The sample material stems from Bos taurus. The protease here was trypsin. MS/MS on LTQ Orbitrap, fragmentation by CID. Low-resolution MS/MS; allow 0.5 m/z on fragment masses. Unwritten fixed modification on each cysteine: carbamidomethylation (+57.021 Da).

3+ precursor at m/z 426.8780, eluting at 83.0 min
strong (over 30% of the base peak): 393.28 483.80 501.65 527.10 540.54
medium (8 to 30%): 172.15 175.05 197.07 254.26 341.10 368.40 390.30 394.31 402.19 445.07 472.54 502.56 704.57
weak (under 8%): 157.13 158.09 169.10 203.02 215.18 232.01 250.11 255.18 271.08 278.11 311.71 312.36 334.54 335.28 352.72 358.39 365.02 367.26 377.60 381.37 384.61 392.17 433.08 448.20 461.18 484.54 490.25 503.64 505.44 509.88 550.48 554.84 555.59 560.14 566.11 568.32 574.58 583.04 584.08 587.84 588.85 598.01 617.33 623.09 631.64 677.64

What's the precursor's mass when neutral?
Take the m/z, subtract 1.00728, multiply what remains by 3, and you get 1277.612 Da.

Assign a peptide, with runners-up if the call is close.
TPLDLACEFGR (confidence 90%)

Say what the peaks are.
y1 175.05; y9^2+ or b5 540.54